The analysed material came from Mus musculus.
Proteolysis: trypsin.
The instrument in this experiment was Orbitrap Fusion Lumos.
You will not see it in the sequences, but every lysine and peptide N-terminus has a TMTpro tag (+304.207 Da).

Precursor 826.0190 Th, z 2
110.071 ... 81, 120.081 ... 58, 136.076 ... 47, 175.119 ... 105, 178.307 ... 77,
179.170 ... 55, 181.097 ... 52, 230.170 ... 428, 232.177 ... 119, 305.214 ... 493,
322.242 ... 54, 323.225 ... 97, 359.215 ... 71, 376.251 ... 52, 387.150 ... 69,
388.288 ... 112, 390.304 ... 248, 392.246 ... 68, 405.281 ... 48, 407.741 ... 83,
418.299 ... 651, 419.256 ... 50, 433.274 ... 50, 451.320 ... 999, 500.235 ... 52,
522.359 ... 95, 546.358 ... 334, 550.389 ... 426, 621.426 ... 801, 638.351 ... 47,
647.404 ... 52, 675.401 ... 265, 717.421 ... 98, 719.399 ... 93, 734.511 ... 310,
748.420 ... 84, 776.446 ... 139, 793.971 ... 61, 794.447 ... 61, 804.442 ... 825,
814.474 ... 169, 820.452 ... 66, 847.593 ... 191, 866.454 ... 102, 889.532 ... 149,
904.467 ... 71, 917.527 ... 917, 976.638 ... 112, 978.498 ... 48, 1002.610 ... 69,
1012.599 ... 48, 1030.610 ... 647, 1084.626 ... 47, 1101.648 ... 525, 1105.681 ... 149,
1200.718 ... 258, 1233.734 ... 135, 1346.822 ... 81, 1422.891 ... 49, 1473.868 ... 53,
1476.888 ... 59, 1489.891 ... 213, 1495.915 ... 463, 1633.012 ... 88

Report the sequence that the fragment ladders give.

Precursor neutral mass is 1650.023 Da (m/z 826.0190, charge state 2+).

y series from the C-terminal end, starting value H2O + H+ (19.018):
y1 451.320: +432.302 = K(+304.21)
y2 550.389: +99.069 = V
y3 621.426: +71.037 = A
y4 734.511: +113.085 = L/I
y5 847.593: +113.082 = L/I
y6 976.638: +129.045 = E
y7 1105.681: +129.043 = E
y8 1233.734: +128.053 = Q
MH+ minus the last y ion: 417.30 = L/I with the terminal +304.21

b-ion series, N-terminus onward, starting at 1.007 (a proton):
b1 418.299: +417.292 = L/I with the terminal +304.21
b2 546.358: +128.059 = Q
b3 675.401: +129.043 = E
b4 804.442: +129.041 = E
b5 917.527: +113.085 = L/I
b6 1030.610: +113.083 = L/I
b7 1101.648: +71.038 = A
b8 1200.718: +99.070 = V
Spacing between the final b ion and MH+ minus water: 432.30 = K(+304.21)

Match = LQEELIAVK, mass (calc.) = 1650.021 Da. Caveat: nothing in these steps tells L from I.

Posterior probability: 0.99
Identified fragments: [(305.214, "tag ion"), (387.150, "int(QEE)"), (390.304, "a1"), (418.299, "b1"), (451.320, "y1"), (500.235, "int(QEEL)"), (546.358, "b2"), (550.389, "y2"), (621.426, "y3"), (647.404, "a3"), (675.401, "b3"), (734.511, "y4"), (776.446, "a4"), (804.442, "b4"), (847.593, "y5"), (889.532, "a5"), (917.527, "b5"), (976.638, "y6"), (1002.610, "a6"), (1012.599, "b6-18"), (1030.610, "b6"), (1084.626, "b7-17"), (1101.648, "b7"), (1105.681, "y7"), (1200.718, "b8"), (1233.734, "y8")]